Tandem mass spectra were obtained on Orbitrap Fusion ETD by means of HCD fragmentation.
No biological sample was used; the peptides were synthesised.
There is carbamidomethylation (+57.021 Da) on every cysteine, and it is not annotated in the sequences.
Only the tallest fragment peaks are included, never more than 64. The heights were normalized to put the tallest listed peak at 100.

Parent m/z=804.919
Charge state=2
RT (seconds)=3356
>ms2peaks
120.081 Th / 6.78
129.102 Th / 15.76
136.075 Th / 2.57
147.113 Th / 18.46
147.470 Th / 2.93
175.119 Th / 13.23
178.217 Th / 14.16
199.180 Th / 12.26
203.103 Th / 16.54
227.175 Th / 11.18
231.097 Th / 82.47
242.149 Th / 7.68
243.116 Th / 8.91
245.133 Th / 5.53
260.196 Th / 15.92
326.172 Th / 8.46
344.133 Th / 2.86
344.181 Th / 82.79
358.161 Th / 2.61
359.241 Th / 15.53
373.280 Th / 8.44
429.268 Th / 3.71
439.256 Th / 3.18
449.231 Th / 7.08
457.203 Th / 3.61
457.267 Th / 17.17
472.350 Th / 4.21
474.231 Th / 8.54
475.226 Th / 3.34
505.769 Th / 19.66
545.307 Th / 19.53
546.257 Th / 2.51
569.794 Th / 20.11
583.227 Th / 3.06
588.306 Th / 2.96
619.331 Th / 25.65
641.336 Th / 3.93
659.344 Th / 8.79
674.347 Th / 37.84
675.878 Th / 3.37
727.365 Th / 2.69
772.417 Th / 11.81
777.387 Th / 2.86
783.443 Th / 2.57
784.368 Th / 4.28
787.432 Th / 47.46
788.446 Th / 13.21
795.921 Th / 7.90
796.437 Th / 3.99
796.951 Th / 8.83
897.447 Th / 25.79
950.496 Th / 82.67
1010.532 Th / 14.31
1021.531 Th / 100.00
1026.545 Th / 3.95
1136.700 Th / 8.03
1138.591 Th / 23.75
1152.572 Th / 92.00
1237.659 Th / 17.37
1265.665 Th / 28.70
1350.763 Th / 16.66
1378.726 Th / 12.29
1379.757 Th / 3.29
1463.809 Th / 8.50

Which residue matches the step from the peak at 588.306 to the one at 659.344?
The peaks are 71.038 apart, matching alanine (A) with residue mass 71.037.

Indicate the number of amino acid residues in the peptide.
14 residues.

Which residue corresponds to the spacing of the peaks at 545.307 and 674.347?
The spacing comes out at 129.040. That corresponds to glutamate (E), residue mass 129.043.

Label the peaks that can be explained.
imm. Y at 136.075, y1 at 175.119, int. LL-CO at 199.180, a2 at 203.103, int. LL at 227.175, b2 at 231.097, int. LM at 245.133, b3-H2O at 326.172, b3 at 344.181, y3 at 359.241, a4 at 429.268, b4-H2O at 439.256, b4 at 457.267, y5 at 545.307, b5 at 588.306, b6-H2O at 641.336, b6 at 659.344, y6 at 674.347, y7 at 787.432, y7 isotope at 788.446, parent-H2O^2 at 795.921, y8 at 950.496, y9 at 1021.531, y10 at 1152.572, y11 at 1265.665

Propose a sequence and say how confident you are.
TELLMAYLEADALR
Estimated probability: 0.99

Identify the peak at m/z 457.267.
That peak, m/z 457.267, is b4: the first 4 residues (TELL), charge 1+.

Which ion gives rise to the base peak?
m/z 1021.531 is y9: the last 9 residues (AYLEADALR), charge 1+.